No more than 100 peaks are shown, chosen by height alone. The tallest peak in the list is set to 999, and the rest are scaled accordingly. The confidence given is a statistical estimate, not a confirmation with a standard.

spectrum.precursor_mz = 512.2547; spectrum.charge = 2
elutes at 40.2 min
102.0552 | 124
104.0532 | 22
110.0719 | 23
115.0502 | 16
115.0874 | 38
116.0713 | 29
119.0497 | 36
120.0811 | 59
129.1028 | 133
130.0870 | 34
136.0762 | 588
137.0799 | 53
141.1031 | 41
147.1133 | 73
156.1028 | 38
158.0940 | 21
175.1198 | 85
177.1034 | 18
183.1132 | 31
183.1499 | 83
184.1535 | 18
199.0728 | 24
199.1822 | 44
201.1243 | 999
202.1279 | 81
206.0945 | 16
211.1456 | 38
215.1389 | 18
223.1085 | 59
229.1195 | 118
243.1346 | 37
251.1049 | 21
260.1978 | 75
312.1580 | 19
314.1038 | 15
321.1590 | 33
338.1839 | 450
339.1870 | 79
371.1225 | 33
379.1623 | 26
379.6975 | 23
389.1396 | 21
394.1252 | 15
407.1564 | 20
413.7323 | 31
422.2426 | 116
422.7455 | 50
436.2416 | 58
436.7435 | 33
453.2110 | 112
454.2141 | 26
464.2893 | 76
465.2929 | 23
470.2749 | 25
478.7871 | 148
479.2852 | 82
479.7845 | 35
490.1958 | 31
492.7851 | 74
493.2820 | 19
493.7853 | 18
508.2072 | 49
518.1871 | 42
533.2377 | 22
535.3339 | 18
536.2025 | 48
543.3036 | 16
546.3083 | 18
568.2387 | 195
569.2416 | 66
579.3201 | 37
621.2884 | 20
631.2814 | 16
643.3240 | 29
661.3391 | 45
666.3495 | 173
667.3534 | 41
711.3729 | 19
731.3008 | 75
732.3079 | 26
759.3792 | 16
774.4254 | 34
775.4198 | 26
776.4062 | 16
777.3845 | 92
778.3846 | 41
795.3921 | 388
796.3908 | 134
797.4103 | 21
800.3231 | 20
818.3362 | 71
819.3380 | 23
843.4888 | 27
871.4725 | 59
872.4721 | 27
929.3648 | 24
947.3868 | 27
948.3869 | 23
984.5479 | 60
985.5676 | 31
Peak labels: y1+ 147.1133, y2+ 260.1978, y4+ 464.2893, y5+ 579.3201, y6+ 666.3495, y7+ 795.3921, b2+ 229.1195, y1-H2O+ 129.1028, y1-NH3+ 130.0870, y7-H2O+ 777.3845, a2+ 201.1243, internal-SDGF 407.1564, imm(E) 102.0552, imm(F) 120.0811, a2+ isotope 202.1279, y4+ isotope 465.2929, y6+ isotope 667.3534, y7-H2O+ isotope 778.3846, y7+ isotope 796.3908
Top hit: DIESDGFIK
Chance of being right: 99%
Not ruled out: -
Modified residues: none; Monoisotopic mass: 1022.4920 Da; Mass error: +2.7 ppm; Explained intensity: 39%; Cleavages seen: 6 of 8; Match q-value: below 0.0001; From protein: Uncharacterized vacuolar membrane protein YNL115C (YNL115C, P53925); Species: Saccharomyces cerevisiae; Order not shown by the fragments: D1-I2, G6-F7

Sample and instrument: Organism(s): Saccharomyces cerevisiae. Experimental condition: material: mitochondria; method: Orbitrap Exploris 480, DDA positive mode. For digestion, trypsin was used.